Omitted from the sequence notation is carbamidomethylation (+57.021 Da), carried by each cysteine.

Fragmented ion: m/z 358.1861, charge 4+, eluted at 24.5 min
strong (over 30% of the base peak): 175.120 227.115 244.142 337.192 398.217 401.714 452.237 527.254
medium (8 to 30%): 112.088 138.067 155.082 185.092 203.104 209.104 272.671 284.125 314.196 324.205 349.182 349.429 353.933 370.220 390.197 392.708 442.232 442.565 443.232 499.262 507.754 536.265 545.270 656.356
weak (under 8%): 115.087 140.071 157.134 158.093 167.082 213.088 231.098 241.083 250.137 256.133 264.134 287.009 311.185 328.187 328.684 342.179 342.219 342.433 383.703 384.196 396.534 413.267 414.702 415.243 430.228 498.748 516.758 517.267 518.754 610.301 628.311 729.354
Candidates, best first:
1. SRPGETEENVRR - very high
Mods: none
Formula: C56H96N22O22
Precursor error: +5.8 ppm
From protein: ATPase family gene 2 protein homolog B (AFG2B, Q9BVQ7)
Location: 273-284
Organism: Homo sapiens
Measured neutral mass: 1428.715 Da
Residues the ladder does not order: S1-R2, N9-R11
Fragment matches:
112.088 → imm R-NH3
155.082 → int. PG
158.093 → y1-NH3
175.120 → y1
203.104 → int. ET-CO
213.088 → int. ET-H2O
227.115 → b2-NH3
231.098 → int. ET
244.142 → b2
264.134 → b5++
272.671 → y4++
284.125 → int. PGE
311.185 → int. RPG
314.196 → y2-NH3
328.187 → y5-H2O++
337.192 → y5++
353.933 → prec-NH3++++
370.220 → a4
392.708 → y6-H2O++
398.217 → b4
401.714 → y6++
413.267 → y3-NH3
443.232 → y7-H2O++
452.237 → y7++
499.262 → a5
507.754 → y8-H2O++
516.758 → y8++
527.254 → b5
536.265 → y9-H2O++
545.270 → y9++
610.301 → b6-H2O
628.311 → b6
656.356 → y5-NH3

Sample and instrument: The sample derives from Homo sapiens. Fragmentation method: HCD.